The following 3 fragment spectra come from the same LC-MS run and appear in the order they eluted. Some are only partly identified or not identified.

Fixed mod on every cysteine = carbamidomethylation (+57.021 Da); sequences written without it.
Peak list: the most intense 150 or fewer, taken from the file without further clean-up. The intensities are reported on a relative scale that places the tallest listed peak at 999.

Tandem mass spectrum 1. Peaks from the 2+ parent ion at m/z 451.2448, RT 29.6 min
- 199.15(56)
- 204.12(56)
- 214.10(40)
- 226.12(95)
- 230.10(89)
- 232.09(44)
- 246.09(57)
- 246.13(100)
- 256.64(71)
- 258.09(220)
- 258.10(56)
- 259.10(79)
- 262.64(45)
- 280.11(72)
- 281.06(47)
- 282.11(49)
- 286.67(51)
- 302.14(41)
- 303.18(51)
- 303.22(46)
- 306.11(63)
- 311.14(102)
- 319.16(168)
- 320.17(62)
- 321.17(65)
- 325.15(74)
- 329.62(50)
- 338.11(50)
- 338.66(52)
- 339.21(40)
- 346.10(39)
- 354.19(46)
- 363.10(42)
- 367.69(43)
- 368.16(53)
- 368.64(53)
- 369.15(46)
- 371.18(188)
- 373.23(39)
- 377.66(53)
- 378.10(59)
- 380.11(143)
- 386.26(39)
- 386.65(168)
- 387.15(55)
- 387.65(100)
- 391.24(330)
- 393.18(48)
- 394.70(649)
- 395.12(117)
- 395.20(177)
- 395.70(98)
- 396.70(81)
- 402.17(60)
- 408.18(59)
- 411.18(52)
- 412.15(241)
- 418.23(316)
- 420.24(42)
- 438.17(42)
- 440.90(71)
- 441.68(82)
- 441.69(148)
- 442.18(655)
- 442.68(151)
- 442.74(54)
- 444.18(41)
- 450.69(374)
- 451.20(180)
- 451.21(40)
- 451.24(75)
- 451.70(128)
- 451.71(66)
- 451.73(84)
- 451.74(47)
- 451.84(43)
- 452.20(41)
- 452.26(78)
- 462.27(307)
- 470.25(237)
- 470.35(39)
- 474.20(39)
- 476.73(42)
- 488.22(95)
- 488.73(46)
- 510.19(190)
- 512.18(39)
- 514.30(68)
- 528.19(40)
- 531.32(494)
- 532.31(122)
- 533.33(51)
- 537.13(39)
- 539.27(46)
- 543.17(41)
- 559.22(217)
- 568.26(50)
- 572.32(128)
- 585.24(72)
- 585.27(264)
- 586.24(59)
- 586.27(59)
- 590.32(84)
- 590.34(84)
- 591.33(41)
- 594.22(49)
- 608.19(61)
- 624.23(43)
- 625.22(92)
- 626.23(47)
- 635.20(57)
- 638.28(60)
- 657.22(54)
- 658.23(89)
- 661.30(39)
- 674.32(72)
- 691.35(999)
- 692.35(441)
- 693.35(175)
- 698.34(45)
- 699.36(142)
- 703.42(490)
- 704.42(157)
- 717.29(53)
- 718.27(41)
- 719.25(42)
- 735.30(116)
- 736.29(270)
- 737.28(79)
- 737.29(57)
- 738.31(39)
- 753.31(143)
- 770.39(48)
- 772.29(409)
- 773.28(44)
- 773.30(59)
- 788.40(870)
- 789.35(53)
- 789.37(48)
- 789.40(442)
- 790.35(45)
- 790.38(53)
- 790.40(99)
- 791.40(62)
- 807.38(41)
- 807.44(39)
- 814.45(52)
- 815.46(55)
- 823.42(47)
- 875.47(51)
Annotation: y3-17 at 302.14; y3 at 319.16; b3 at 371.18; y7(2+) at 394.70; y7(2+) isotope at 395.20; y7(2+) 2nd isotope at 395.70; y4 at 418.23; prec-17(2+) at 442.74; internal PCIV at 470.25; internal CIVD at 488.22; y5 at 531.32; internal PCIVD at 585.27; internal PCIVD isotope at 586.27; y6-17 at 674.32; y6 at 691.35; y6 isotope at 692.35; y6 2nd isotope at 693.35; b6 at 698.34; y7-18 at 770.39; y7 at 788.40; y7 isotope at 789.40
Peptide call: IPCIVDGK (95%)
Calculated monoisotopic mass: 900.4739 Da | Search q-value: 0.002

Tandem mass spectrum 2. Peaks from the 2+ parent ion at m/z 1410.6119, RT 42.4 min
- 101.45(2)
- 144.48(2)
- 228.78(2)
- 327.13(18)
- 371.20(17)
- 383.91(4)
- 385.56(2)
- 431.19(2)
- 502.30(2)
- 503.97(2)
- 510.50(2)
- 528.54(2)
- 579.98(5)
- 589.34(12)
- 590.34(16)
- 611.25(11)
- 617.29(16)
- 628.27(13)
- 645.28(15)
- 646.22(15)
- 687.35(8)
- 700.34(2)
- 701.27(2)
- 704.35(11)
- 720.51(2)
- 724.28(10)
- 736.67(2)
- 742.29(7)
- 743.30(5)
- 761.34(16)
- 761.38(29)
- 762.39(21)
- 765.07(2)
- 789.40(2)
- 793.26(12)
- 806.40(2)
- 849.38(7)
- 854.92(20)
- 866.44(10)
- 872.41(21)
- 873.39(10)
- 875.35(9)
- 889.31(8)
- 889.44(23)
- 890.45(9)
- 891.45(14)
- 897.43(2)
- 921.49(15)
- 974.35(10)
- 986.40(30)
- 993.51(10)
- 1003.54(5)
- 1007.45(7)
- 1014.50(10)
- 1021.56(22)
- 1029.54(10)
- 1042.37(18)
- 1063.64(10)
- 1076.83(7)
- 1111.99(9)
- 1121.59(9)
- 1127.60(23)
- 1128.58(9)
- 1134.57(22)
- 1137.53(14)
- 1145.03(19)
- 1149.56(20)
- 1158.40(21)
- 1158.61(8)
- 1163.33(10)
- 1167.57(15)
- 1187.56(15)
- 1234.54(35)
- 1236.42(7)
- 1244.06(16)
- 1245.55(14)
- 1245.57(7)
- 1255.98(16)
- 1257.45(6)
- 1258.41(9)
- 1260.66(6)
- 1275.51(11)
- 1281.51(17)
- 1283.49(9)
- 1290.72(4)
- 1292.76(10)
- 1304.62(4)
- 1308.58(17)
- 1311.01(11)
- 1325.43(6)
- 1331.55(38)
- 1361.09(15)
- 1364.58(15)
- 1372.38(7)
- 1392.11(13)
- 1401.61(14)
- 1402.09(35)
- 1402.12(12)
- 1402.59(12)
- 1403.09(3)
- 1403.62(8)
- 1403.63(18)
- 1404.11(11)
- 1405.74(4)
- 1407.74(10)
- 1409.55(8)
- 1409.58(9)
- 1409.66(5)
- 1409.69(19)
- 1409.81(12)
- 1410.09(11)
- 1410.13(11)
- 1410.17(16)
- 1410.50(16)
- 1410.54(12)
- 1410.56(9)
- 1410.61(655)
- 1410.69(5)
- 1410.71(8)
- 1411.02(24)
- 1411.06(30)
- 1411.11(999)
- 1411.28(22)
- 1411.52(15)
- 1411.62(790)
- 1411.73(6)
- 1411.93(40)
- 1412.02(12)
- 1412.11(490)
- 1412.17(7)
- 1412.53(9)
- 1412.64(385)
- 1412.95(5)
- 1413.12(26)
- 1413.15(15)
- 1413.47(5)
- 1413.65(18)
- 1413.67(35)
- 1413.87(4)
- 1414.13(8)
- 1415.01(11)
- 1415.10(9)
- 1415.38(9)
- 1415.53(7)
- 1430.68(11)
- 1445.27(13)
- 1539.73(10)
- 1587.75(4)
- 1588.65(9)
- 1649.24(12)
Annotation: no ion series assigned
Peptide call: not identified

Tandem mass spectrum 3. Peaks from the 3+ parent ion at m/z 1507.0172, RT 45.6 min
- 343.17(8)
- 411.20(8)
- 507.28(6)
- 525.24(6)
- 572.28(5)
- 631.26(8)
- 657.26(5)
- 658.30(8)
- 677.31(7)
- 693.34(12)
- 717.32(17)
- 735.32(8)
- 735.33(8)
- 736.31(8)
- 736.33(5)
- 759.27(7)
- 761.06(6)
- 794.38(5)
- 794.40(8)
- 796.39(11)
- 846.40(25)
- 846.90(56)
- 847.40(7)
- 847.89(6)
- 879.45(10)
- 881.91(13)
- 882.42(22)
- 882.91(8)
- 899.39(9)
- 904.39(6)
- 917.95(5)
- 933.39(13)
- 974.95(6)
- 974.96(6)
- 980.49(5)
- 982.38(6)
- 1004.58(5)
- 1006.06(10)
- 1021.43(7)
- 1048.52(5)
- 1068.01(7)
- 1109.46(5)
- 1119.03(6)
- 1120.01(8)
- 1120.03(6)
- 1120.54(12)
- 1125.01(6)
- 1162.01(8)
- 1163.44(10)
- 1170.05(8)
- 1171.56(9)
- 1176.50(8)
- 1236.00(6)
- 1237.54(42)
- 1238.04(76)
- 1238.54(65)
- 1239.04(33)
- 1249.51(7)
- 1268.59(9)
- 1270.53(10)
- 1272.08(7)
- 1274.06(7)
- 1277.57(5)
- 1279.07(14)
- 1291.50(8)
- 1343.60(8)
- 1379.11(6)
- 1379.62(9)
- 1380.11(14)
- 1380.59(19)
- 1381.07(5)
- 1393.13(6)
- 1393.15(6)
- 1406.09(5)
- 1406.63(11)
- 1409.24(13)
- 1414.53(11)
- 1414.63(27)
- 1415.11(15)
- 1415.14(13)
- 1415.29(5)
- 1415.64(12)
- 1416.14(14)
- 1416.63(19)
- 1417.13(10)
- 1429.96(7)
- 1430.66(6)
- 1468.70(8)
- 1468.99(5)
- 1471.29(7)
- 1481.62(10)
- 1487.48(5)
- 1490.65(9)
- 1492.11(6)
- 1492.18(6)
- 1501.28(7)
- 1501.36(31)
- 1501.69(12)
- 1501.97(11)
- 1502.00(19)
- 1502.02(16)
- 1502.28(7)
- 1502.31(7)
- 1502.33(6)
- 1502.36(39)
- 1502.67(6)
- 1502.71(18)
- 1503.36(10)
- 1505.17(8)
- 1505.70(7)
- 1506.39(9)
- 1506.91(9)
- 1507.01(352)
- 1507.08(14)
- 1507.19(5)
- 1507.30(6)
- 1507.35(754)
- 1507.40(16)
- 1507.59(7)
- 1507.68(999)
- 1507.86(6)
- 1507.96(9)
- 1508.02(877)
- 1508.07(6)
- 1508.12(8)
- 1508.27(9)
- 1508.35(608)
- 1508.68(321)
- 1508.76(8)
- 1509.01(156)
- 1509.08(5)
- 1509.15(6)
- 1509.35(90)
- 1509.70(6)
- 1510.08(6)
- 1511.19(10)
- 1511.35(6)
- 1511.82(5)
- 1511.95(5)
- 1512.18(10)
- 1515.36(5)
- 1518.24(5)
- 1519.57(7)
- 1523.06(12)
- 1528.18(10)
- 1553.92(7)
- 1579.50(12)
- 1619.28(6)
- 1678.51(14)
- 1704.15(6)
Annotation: no ion series assigned
Peptide call: unknown

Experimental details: Source organism: Adineta vaga. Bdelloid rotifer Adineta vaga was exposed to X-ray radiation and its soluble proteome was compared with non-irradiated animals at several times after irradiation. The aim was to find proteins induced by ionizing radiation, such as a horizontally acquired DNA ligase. The sample: material: whole animal soluble protein extract. The protein sample was treated with trypsin for digestion. Data were collected on timsTOF Pro.